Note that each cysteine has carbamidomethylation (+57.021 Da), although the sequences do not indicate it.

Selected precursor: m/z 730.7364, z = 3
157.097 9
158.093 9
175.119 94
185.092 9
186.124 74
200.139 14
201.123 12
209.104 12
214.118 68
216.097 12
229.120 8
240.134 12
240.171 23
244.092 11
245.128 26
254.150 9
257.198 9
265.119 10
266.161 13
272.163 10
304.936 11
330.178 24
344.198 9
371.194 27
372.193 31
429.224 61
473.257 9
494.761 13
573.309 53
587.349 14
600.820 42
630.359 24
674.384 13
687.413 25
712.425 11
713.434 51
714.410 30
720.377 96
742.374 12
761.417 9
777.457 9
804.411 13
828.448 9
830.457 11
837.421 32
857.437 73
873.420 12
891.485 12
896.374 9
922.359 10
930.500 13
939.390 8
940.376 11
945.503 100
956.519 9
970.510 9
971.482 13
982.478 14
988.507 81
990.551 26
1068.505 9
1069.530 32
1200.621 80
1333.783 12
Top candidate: NVIAHKEVVPFVHFNGAVGR (90%)
Calculated monoisotopic mass: 2189.1858 Da; Intensity explained: 48%; Bond coverage: 9 of 19; Protein: Large ribosomal subunit protein uL22 (DPMN_110398, A0A9D4KBY9); Position in protein: 50-69; Species: Dreissena polymorpha; Order taken from the database: N1-V2, I3-H5, K6-V9, P10-F11, N15-A17, V18-G19
What each peak is: 720.38 = y7, 175.12 = y1, 1200.62 = y11, 186.12 = a2, 857.44 = y8, 214.12 = b2, 429.22 = y8^2, 573.31 = y6, 600.82 = y11^2, 245.13 = internal-PF, 930.50 = b17^2, 266.16 = internal-HK, 1333.78 = b12, 209.10 = internal-AH, 201.12 = internal-EV-28, 158.09 = y1-17, 956.52 = y9, 344.20 = internal-VPF, 157.10 = internal-VG, 828.45 = y15^2, 229.12 = internal-EV

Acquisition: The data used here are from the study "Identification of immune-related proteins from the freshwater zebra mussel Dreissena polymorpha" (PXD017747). The specimen is from Dreissena polymorpha. Proteins were subjected to digestion with trypsin. Instrument for these spectra: Q Exactive HF.